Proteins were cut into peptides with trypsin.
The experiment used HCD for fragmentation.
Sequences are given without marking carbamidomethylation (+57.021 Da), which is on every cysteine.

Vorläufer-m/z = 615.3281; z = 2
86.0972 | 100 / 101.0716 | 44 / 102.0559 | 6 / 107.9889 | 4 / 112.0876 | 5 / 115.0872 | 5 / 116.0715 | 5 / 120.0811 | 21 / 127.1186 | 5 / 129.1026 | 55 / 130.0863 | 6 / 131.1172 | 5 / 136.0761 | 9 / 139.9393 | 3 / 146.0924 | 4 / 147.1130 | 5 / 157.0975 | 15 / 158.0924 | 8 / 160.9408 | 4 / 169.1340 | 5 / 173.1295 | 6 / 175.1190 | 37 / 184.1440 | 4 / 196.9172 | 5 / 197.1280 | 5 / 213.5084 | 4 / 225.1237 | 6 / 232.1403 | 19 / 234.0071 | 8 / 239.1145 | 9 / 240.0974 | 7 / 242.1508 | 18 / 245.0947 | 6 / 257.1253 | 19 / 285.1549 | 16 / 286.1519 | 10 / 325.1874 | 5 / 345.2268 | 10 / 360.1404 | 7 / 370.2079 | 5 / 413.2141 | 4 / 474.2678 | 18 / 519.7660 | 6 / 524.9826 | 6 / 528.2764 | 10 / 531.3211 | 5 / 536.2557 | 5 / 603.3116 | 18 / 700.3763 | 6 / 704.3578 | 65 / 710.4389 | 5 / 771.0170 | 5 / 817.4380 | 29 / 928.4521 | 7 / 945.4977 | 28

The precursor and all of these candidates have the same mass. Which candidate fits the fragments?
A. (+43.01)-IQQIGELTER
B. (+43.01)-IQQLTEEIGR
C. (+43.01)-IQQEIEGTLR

B
How many b and y ions match? 7 for A, 11 for B and 6 for C.

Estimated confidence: firm, 99%
Marked peaks:
  86.0972 L/I immonium
  101.0716 Q immonium
  102.0559 E immonium
  112.0876 R-NH3 immonium
  129.1026 a1
  157.0975 b1
  158.0924 y1-NH3
  175.1190 y1
  232.1403 y2
  242.1508 int QL
  257.1253 int QQ
  285.1549 b2
  345.2268 y3
  360.1404 int TEE
  370.2079 int QQL
  413.2141 b3
  474.2678 y4
  528.2764 y9-H2O²⁺
  603.3116 y5
  704.3578 y6
  817.4380 y7
  945.4977 y8